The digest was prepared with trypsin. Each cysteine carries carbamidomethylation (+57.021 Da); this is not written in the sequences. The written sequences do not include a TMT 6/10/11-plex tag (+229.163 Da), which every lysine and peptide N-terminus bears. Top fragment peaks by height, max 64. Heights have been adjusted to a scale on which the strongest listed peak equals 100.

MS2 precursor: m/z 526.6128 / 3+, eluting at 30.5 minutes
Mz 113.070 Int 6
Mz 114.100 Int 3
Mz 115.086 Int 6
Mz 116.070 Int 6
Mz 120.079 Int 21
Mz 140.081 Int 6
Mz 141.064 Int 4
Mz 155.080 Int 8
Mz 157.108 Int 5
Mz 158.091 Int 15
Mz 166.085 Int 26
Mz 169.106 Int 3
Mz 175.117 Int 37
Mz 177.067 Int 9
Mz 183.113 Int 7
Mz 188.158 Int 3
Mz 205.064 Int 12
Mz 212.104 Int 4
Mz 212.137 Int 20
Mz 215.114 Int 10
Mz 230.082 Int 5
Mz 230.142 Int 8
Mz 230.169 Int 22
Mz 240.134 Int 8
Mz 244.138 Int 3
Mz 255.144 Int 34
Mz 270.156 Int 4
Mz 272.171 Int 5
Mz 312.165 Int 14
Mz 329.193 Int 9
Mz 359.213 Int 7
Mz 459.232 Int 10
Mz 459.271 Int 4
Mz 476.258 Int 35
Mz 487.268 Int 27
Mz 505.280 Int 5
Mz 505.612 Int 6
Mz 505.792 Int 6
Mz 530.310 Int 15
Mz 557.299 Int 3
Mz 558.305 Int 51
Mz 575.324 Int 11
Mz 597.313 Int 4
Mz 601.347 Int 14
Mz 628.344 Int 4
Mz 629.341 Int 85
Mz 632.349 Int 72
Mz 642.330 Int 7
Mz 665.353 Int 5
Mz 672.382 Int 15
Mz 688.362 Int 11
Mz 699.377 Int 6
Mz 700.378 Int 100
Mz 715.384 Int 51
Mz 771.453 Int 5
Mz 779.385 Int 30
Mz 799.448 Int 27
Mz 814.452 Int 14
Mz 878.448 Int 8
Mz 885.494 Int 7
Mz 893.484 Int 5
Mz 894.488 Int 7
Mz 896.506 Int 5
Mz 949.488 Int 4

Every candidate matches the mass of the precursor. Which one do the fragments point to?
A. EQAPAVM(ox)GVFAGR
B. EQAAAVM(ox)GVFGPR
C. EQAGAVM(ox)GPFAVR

Choice B, EQAAAVM(ox)GVFGPR. Matched b and y ions by option: 4 for A, 15 for B and 4 for C.

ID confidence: 99%
Annotated peaks: y1 (175.12), y2 (272.17), y3 (329.19), y4 (476.26), y5 (575.32), y6 (632.35), y7 (779.39), y8 (878.45), y9 (949.49), b1 (359.21), b2 (487.27), b3 (558.31), b4 (629.34), b5 (700.38), b6 (799.45), y1-H2O (157.11), y1-NH3 (158.09), y2-NH3 (255.14), y3-NH3 (312.17), y4-NH3 (459.23), y7-CH4SO (715.38), y8-CH4SO (814.45), y9-CH4SO (885.49), a2 (459.27), a3 (530.31), a4 (601.35), a5 (672.38), a6 (771.45), prec-CH4SO(3+) (505.28), int(GP) (155.08), int(M(ox)G-CO) (177.07), int(M(ox)G) (205.06), immonium F (120.08), whole tag (230.17), prec-CH4SO(3+)+i (505.61)